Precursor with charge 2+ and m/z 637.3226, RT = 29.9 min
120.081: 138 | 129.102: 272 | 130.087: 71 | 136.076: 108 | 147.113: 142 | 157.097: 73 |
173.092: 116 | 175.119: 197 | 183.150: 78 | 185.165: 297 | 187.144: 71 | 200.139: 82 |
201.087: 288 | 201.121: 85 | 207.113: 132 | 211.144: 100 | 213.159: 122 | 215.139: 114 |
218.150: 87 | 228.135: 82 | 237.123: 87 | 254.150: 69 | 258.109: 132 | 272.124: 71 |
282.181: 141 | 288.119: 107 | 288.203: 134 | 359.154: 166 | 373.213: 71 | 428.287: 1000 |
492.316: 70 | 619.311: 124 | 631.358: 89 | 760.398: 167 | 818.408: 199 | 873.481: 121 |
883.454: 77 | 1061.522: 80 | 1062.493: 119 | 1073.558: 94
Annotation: y1 +R = 175.119; y6 = 631.358; y7 +E = 760.398; y8 +I = 873.481; y10 +AE = 1073.558; b2 +AE = 201.087; b3 +A = 272.124; a2 = 173.092
Best hit: AEAEIENLTGAR
Conf.: firm
PTMs: none; Theoretical neutral mass: 1272.6310 Da; Mass error: -0.3 ppm; Share of listed intensity explained: 20%; Bonds covered: 6 of 11; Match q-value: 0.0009; Protein: Deubiquitinase OTUD6B (OTUD6B, Q8N6M0); Protein positions: 120-131; Taxon: Homo sapiens; Termini: one end was not made by the enzyme

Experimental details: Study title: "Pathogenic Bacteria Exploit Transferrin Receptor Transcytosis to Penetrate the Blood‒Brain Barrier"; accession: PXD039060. Derived from Homo sapiens. Conditions of this sample: strain: HBMEC (human brain microvascular endothelial cells). Protease for the digest: trypsin. Instrument: Q Exactive HF; fragmentation: HCD.